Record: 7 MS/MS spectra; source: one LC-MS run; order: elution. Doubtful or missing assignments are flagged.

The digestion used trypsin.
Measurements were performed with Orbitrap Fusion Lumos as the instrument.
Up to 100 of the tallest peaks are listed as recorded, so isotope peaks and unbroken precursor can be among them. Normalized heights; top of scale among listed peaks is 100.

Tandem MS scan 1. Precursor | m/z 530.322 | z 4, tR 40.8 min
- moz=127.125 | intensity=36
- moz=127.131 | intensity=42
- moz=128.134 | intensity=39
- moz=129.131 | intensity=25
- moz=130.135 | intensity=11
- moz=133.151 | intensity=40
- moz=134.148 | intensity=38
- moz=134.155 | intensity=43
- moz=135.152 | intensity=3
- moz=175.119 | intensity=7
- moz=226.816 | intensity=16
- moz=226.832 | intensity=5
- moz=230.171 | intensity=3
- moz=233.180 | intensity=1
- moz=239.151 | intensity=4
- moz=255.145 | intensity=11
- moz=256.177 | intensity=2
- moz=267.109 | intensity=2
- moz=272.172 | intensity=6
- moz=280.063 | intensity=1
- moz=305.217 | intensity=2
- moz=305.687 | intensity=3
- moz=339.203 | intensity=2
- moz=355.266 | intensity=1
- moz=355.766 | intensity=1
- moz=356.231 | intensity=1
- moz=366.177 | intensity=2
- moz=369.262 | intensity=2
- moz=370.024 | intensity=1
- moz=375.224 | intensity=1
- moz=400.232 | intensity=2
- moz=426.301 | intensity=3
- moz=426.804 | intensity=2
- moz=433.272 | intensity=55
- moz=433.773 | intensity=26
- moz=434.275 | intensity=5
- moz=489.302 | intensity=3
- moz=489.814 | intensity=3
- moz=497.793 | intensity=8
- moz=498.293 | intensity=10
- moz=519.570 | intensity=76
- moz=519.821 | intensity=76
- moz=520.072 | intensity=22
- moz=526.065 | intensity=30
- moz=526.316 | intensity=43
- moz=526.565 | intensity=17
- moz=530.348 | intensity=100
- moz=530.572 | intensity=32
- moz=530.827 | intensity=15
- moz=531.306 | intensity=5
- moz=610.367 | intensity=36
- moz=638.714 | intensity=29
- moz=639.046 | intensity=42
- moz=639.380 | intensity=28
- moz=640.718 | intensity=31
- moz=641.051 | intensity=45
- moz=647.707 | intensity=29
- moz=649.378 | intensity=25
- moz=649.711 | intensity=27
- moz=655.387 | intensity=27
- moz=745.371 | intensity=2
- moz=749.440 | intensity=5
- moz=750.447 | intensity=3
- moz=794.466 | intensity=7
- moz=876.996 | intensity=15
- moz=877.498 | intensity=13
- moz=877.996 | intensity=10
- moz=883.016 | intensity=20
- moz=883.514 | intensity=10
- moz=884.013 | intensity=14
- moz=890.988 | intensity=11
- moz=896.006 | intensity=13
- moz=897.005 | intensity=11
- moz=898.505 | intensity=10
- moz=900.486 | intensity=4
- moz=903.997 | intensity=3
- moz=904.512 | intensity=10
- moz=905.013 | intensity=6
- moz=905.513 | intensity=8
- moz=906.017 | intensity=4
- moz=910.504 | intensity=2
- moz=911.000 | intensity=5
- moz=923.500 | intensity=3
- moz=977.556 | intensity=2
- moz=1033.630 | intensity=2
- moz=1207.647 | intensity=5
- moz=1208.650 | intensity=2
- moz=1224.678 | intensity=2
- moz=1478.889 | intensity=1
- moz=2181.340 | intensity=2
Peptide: (tmtpro)-K(tmtpro)RTEEVRPLQPR picked at isotope +1 [0.90]
Intensity explained: 34%
Annotated peaks:
  127.125 reporter
  127.131 reporter
  128.134 reporter
  129.131 reporter
  130.135 reporter
  133.151 reporter
  134.148 reporter
  134.155 reporter
  135.152 reporter
  175.119 y(1)
  255.145 y(2)-NH3
  272.172 y(2)
  305.217 whole tag
  305.687 y(5) 2+
  339.203 PLQ internal
  369.262 b(1) 2+
  375.224 y(6)-NH3 2+
  400.232 y(3)
  433.272 y(7) 2+
  433.773 y(7) 2+ M+1
  434.275 y(7) 2+ M+2
  497.793 y(8) 2+
  498.293 y(8) 2+ M+1
  610.367 y(5)
  749.440 y(6)-NH3
  750.447 y(6)-NH3 M+1
  977.556 y(8)-NH3
  1207.647 y(10)-NH3
  1208.650 y(10)-NH3 M+1
  1224.678 y(10)

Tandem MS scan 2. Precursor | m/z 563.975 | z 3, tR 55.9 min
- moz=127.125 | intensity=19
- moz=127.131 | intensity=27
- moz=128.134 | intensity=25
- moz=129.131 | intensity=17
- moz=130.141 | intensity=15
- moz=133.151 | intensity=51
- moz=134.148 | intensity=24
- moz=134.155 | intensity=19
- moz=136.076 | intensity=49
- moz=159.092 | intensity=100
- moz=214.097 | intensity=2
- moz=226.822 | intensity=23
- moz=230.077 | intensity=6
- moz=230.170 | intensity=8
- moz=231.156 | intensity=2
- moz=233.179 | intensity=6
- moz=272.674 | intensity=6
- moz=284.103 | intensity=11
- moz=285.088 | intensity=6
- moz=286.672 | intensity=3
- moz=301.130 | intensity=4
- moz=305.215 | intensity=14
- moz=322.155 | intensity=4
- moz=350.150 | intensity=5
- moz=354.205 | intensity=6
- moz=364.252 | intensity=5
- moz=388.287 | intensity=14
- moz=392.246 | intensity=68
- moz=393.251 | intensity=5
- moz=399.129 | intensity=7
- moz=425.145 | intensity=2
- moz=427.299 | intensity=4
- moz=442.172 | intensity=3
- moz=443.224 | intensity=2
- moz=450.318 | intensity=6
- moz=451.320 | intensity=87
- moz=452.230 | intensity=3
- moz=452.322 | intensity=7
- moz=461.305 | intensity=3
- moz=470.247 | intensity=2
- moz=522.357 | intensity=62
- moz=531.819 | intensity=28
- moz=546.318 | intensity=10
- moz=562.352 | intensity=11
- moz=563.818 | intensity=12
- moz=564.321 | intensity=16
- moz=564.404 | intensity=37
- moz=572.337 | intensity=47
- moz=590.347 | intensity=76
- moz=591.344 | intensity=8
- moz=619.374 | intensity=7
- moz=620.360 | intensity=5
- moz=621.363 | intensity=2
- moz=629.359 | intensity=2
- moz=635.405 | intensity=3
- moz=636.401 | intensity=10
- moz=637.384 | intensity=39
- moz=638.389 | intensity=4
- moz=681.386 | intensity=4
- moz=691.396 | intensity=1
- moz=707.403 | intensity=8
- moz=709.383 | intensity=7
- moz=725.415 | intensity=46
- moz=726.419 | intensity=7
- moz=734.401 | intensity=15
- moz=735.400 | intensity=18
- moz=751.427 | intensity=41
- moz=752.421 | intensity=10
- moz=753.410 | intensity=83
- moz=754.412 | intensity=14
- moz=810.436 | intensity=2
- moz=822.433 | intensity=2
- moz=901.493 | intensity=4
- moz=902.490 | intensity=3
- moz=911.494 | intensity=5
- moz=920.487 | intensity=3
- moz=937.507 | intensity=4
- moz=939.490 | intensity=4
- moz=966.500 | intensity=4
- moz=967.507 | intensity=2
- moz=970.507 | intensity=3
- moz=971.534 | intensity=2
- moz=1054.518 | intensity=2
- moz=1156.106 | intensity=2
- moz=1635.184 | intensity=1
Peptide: (tmtpro)-SPTYWNN(deam)AK(tmtpro) [0.55]; alternatively (tmtpro)-SPTYWN(deam)NAK(tmtpro) [0.45]
Annotated peaks, assuming the first:
  127.125 reporter
  127.131 reporter
  128.134 reporter
  129.131 reporter
  130.141 reporter
  133.151 reporter
  134.148 reporter
  134.155 reporter
  136.076 imm(Y)
  159.092 imm(W)
  230.077 NN(deam) internal
  301.130 WN internal
  305.215 whole tag
  322.155 YW-CO internal
  350.150 YW internal
  364.252 a(1)
  392.246 b(1)
  393.251 b(1) M+1
  451.320 y(1)
  452.322 y(1) M+1
  461.305 a(2)
  522.357 y(2)
  562.352 a(3)
  572.337 b(3)-H2O
  590.347 b(3)
  619.374 y(3)-H2O
  620.360 y(3)-NH3
  621.363 y(3)-NH3 M+1
  637.384 y(3)
  638.389 y(3) M+1
  725.415 a(4)
  726.419 a(4) M+1
  734.401 y(4)-NH3
  735.400 b(4)-H2O
  751.427 y(4)
  753.410 b(4)
  754.412 b(4) M+1
  911.494 a(5)
  920.487 y(5)-NH3
  937.507 y(5)
  939.490 b(5)

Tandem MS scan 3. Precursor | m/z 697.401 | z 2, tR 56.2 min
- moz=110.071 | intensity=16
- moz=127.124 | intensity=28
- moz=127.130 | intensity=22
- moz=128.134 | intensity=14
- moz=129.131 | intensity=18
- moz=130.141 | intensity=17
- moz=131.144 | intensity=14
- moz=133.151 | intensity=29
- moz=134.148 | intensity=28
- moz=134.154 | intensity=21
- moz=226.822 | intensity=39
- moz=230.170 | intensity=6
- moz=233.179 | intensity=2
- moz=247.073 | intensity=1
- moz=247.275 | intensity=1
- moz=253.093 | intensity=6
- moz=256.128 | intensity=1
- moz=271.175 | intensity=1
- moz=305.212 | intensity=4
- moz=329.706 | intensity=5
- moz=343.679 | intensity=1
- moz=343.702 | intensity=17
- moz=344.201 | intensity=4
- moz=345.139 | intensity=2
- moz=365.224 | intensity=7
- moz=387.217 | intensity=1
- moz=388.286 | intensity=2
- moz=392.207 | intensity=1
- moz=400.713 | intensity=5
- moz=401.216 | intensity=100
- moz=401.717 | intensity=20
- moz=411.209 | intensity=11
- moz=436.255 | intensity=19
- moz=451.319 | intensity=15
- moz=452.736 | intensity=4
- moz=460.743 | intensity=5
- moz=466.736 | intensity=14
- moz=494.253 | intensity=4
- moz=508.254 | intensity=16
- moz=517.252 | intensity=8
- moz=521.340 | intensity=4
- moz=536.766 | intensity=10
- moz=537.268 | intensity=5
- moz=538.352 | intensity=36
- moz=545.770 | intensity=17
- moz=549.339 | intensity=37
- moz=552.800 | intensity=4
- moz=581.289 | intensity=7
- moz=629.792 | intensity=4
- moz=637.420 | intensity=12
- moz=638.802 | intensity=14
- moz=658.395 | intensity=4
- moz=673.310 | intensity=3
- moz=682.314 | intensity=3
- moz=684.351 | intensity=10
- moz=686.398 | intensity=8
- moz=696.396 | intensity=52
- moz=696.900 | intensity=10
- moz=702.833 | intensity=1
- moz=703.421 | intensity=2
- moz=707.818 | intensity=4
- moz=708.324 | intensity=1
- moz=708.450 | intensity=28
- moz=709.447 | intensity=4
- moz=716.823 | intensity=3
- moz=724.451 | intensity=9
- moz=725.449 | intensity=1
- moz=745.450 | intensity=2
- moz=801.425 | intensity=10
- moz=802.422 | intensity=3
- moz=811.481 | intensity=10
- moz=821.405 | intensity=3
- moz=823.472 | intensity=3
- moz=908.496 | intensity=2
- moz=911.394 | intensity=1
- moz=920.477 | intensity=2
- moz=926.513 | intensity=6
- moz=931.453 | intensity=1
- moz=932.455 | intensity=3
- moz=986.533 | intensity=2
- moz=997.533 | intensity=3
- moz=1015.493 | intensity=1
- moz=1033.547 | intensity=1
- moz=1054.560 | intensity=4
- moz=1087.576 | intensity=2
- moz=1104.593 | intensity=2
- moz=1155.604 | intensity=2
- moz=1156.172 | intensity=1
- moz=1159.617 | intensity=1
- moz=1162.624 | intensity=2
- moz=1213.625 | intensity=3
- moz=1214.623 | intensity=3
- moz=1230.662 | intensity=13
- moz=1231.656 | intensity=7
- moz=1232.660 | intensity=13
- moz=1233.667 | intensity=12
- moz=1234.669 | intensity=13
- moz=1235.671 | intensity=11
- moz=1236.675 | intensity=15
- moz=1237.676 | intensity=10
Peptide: (tmtpro)-TYDHVLALR picked at isotope +2 [0.65]
Annotated peaks:
  110.071 imm(H)
  127.124 reporter
  127.130 reporter
  128.134 reporter
  129.131 reporter
  130.141 reporter
  131.144 reporter
  133.151 reporter
  134.148 reporter
  134.154 reporter
  271.175 y(2)-NH3
  305.212 whole tag
  411.209 b(4) 2+
  460.743 b(5) 2+
  552.800 b(7) 2+
  684.351 b(3)
  696.396 precursor 2+
  696.900 precursor 2+ M+1
  708.450 y(6)
  821.405 b(4)
  823.472 y(7)
  920.477 b(5)
  986.533 y(8)
  1033.547 b(6)
  1104.593 b(7)

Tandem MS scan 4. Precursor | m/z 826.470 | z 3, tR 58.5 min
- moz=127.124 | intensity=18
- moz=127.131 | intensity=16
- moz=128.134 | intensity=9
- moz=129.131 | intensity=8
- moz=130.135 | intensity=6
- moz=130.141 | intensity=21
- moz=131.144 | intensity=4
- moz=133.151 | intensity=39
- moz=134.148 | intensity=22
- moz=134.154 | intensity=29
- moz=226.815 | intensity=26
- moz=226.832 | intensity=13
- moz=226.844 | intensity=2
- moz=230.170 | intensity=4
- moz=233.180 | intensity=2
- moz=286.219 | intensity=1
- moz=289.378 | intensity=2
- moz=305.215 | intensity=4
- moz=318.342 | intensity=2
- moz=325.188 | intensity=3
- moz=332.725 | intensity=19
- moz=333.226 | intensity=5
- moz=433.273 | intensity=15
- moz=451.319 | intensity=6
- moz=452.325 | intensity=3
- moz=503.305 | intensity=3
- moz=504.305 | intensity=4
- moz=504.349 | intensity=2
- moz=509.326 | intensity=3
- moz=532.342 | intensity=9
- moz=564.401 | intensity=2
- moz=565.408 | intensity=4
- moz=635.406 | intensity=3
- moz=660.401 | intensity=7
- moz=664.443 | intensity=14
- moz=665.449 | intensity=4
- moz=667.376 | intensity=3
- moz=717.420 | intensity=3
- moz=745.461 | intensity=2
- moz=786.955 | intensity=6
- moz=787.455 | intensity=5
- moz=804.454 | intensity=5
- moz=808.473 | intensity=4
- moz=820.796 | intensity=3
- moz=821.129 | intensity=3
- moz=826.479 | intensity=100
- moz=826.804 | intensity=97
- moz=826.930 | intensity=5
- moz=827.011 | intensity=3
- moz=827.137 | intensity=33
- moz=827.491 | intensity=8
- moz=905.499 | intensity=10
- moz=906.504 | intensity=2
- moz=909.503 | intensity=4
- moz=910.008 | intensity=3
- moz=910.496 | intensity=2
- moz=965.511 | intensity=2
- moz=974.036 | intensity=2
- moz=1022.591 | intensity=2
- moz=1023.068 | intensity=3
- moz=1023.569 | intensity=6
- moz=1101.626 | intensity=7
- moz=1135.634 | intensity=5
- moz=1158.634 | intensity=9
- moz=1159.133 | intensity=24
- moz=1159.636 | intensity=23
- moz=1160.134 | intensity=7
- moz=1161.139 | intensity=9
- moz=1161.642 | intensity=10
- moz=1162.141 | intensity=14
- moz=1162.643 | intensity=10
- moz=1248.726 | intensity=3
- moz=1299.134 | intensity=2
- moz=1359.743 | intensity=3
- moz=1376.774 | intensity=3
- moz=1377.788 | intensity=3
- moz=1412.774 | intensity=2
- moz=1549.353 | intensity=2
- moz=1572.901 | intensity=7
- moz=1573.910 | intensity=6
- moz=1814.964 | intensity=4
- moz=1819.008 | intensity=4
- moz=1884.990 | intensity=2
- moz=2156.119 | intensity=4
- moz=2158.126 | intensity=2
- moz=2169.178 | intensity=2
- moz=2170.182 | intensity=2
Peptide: (tmtpro)-QVQGSTPVQLNLEN(deam)GK(tmtpro)R [0.98]
Intensity explained: 42%
Annotated peaks:
  127.124 reporter
  127.131 reporter
  128.134 reporter
  129.131 reporter
  130.135 reporter
  130.141 reporter
  131.144 reporter
  133.151 reporter
  134.148 reporter
  134.154 reporter
  305.215 whole tag
  325.188 PVQ internal
  332.725 y(3) 2+
  333.226 y(3) 2+ M+1
  433.273 b(1)
  504.349 a(2)
  532.342 b(2)
  660.401 b(3)
  664.443 y(3)
  665.449 y(3) M+1
  717.420 b(4)
  786.955 y(11) 2+
  787.455 y(11) 2+ M+1
  804.454 b(5)
  820.796 precursor-NH3 3+
  821.129 precursor-NH3 3+ M+1
  905.499 b(6)
  906.504 b(6) M+1
  909.503 y(14) 2+
  910.008 y(14) 2+ M+1
  1023.068 y(16) 2+
  1023.569 y(16) 2+ M+1
  1101.626 b(8)
  1135.634 y(7)
  1248.726 y(8)
  1359.743 y(9)-NH3
  1376.774 y(9)
  1377.788 y(9) M+1
  1572.901 y(11)
  1573.910 y(11) M+1

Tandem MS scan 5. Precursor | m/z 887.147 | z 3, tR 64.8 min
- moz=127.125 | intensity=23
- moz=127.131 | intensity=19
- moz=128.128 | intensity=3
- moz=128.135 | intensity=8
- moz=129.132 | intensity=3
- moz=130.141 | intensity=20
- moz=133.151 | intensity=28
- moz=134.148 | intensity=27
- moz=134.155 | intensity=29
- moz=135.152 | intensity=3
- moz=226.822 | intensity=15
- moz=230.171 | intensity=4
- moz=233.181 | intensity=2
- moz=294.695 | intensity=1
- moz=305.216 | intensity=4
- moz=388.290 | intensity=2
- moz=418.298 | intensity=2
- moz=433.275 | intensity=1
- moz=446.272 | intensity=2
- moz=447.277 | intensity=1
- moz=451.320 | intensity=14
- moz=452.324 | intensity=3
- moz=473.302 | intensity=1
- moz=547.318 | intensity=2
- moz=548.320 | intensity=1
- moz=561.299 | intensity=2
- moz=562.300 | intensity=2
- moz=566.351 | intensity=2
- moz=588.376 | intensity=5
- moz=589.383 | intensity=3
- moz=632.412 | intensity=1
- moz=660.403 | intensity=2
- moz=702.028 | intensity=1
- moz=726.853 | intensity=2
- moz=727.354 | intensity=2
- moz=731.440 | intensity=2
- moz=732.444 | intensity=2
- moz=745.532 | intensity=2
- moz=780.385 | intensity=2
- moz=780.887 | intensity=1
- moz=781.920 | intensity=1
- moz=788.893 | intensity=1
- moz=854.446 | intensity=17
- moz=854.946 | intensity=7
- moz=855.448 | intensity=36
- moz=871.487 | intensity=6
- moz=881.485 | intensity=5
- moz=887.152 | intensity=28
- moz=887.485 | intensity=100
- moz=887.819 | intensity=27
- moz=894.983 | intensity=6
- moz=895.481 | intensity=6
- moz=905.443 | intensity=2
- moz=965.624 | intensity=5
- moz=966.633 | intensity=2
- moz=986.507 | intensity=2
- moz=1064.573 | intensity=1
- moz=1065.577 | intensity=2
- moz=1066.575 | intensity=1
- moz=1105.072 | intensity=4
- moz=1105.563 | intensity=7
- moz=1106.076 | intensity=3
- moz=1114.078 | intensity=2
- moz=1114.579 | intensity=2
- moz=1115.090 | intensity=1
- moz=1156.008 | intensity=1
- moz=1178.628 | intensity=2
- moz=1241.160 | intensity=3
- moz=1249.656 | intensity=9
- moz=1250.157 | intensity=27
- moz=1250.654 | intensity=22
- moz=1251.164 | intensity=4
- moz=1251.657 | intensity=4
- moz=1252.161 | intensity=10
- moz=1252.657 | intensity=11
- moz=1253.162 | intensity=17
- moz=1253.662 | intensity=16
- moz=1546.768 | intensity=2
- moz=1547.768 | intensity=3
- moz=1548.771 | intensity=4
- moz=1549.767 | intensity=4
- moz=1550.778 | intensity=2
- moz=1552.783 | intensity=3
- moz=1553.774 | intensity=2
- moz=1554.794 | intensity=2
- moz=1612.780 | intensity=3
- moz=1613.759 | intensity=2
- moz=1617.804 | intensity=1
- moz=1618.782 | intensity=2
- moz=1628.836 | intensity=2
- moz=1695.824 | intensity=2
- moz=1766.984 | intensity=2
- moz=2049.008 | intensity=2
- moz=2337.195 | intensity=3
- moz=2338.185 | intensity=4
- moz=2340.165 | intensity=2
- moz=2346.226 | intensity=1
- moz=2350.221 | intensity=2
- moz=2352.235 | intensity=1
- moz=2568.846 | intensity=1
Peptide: (tmtpro)-LK(tmtpro)DLETQSQDGTFDK(tmtpro) plus a sodium ion in place of a proton (+21.982 Da), site not determined [0.90]
Annotated peaks:
  127.125 reporter
  127.131 reporter
  128.128 reporter
  128.135 reporter
  129.132 reporter
  130.141 reporter
  133.151 reporter
  134.148 reporter
  134.155 reporter
  135.152 reporter
  305.216 whole tag
  418.298 b(1)
  451.320 y(1)
  452.324 y(1) M+1
  566.351 y(2)
  726.853 y(10) 2+
  727.354 y(10) 2+ M+1
  854.446 y(5)-NH3
  871.487 y(5)
  881.485 precursor-NH3 3+
  887.152 precursor 3+
  894.983 b(10) 2+
  895.481 b(10) 2+ M+1
  905.443 y(13) 2+
  965.624 b(3)
  966.633 b(3) M+1
  1105.072 b(14) 2+

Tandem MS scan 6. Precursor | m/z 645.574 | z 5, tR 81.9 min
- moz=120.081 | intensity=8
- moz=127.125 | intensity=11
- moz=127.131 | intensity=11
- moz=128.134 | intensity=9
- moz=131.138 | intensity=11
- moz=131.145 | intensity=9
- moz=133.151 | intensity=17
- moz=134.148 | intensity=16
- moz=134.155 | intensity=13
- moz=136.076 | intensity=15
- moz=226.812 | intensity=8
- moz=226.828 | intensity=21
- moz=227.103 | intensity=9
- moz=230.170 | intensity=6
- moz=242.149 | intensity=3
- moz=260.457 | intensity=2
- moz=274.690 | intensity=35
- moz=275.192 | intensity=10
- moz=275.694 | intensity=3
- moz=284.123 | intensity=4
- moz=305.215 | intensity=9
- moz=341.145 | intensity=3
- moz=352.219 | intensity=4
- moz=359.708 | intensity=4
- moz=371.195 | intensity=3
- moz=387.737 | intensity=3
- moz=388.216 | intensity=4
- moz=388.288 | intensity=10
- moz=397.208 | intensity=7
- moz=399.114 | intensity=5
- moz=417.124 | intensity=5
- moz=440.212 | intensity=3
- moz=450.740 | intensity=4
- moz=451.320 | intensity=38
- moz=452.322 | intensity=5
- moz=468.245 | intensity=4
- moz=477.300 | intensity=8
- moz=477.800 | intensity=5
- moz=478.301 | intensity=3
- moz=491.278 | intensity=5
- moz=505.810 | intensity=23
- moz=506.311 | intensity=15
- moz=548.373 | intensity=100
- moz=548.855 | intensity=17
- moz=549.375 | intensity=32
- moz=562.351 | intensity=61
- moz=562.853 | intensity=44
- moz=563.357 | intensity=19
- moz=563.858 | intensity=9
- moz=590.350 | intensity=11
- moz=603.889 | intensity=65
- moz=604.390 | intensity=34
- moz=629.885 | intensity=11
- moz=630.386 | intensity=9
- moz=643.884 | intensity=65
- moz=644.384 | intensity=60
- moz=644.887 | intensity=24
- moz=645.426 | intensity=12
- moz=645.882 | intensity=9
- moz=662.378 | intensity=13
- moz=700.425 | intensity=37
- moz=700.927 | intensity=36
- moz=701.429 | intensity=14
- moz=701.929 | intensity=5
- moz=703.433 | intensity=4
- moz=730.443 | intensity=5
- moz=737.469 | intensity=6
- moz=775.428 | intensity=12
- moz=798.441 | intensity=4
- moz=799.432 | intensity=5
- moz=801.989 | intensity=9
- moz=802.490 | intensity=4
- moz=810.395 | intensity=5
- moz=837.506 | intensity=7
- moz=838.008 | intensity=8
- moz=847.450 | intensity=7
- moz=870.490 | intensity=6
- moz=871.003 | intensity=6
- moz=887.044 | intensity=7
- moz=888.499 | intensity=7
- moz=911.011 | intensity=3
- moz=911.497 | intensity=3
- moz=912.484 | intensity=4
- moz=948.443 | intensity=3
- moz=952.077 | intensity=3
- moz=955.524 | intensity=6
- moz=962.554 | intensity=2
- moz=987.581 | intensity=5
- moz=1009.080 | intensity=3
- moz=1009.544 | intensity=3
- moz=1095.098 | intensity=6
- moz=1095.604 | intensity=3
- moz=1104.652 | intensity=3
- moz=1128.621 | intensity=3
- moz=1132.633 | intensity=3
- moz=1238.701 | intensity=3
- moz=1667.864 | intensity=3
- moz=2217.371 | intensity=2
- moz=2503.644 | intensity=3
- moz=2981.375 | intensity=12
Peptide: (tmtpro)-ADVLAK(tmtpro)PAVEAVEN(deam)GDIQFVPK(tmtpro) [0.95]
Intensity explained: 49%
Annotated peaks:
  120.081 imm(F)
  127.125 reporter
  127.131 reporter
  128.134 reporter
  131.138 reporter
  131.145 reporter
  133.151 reporter
  134.148 reporter
  134.155 reporter
  242.149 IQ internal
  274.690 y(2) 2+
  275.192 y(2) 2+ M+1
  275.694 y(2) 2+ M+2
  305.215 whole tag
  371.195 AVEA internal
  397.208 PAVE internal
  417.124 EN(deam)GD internal
  451.320 y(1)
  452.322 y(1) M+1
  468.245 PAVEA internal
  491.278 b(2)
  548.373 y(2)
  549.375 y(2) M+1
  562.351 a(3)
  563.357 a(3) M+1
  590.350 b(3)
  603.889 b(6) 2+
  604.390 b(6) 2+ M+1
  703.433 b(4)
  737.469 b(9) 2+
  801.989 b(10) 2+
  802.490 b(10) 2+ M+1
  837.506 b(11) 2+
  838.008 b(11) 2+ M+1
  887.044 b(12) 2+
  1009.080 b(14) 2+
  1009.544 y(16) 2+
  1095.098 b(16) 2+
  1095.604 b(16) 2+ M+1

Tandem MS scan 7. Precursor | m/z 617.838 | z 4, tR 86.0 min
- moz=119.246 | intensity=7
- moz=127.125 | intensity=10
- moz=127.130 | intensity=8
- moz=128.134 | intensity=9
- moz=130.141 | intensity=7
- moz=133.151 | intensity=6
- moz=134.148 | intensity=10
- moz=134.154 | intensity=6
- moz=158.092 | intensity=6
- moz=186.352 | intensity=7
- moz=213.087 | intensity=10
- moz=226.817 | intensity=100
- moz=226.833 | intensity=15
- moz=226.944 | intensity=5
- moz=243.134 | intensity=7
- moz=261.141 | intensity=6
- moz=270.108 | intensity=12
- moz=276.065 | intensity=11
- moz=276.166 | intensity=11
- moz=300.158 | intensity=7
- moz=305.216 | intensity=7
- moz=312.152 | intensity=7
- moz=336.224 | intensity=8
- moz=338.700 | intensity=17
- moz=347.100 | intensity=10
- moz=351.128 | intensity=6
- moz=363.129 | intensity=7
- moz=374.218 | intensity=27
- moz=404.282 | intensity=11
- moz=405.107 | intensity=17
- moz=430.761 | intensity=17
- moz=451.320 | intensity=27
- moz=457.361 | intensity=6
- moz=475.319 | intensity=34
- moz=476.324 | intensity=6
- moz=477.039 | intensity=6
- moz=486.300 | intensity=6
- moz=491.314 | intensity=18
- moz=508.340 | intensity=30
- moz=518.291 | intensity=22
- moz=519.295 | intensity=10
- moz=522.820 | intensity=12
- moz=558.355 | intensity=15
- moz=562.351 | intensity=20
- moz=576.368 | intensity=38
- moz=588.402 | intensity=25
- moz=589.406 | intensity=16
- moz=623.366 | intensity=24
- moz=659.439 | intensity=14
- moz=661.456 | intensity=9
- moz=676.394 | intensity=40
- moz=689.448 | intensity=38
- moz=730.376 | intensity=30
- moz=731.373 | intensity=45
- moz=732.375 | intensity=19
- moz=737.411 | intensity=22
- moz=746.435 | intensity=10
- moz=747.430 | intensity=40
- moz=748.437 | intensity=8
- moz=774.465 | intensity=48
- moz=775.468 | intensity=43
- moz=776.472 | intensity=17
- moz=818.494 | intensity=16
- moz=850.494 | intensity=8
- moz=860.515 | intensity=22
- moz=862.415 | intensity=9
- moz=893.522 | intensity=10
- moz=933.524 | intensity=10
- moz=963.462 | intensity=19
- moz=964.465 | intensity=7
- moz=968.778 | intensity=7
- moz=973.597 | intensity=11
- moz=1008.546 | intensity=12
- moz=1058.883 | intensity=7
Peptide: (tmtpro)-SVANAIIAAC(cam)DEVLNN(deam)GK(tmtpro) [0.98]
Intensity explained: 29%
Annotated peaks:
  127.125 reporter
  127.130 reporter
  128.134 reporter
  130.141 reporter
  133.151 reporter
  134.148 reporter
  134.154 reporter
  305.216 whole tag
  347.100 AC(cam)D internal
  405.107 C(cam)DE internal
  451.320 y(1)
  491.314 b(2)
  508.340 y(2)
  562.351 b(3)
  623.366 y(3)
  676.394 b(4)
  737.411 y(4)
  747.430 b(5)
  748.437 b(5) M+1
  850.494 y(5)
  860.515 b(6)
  973.597 b(7)